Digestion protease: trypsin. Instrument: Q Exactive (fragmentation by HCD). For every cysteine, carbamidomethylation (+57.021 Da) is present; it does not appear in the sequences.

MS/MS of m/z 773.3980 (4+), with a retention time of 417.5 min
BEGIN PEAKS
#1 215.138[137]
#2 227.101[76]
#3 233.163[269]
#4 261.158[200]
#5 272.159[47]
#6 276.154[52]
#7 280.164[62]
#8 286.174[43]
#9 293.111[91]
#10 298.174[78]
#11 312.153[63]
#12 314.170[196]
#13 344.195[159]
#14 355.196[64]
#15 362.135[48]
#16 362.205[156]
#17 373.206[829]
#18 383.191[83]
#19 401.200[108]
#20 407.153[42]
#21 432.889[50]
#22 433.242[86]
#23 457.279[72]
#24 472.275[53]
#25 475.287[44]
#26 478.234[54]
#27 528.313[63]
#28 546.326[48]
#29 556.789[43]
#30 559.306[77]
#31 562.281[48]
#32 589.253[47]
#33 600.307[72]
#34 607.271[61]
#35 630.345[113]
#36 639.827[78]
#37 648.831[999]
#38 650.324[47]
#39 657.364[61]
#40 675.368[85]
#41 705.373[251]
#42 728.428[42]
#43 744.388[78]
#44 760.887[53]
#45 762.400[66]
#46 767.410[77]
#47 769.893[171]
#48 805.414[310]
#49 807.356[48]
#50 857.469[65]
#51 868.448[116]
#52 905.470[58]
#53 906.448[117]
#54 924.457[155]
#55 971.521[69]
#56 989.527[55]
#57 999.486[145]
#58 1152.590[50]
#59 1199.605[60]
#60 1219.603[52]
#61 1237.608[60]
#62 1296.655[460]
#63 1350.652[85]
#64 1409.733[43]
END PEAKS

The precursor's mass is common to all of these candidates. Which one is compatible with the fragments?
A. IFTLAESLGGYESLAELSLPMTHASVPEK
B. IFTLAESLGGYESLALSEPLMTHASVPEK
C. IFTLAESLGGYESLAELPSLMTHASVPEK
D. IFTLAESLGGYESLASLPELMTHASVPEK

Answer: C
Matched b and y fragment ions: 24 for A, 20 for B, 26 for C and 20 for D.

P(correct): 99%
Annotation:
648.831 y12++
373.206 y3
1296.655 y12
805.414 y15++
233.163 a2
705.373 y13++
261.158 b2
314.170 internal-LAE
769.893 y14++
344.195 b3-H2O
362.205 b3
999.486 y9
215.138 internal-TL
868.448 y8
630.345 y6
401.200 internal-LAES
293.111 internal-YE
433.242 internal-FTLA
1350.652 b13-H2O
675.368 b6
298.174 internal-LPS
639.827 y12-H2O++
744.388 b7-H2O
559.306 y5
227.101 internal-PE
600.307 y11++
457.279 b4-H2O
971.521 b10-H2O
762.400 b7
857.469 b8-H2O
355.196 y3-H2O
528.313 b5-H2O
280.164 internal-LPS-H2O
657.364 b6-H2O
1199.605 y11
905.470 y17++
989.527 b10
472.275 y4
760.887 y14-H2O++
276.154 y2
432.889 y12+++
1152.590 b11
546.326 b5
272.159 internal-SLA
475.287 b4
556.789 y10++
286.174 internal-TLA
1409.733 y13
407.153 internal-GGYE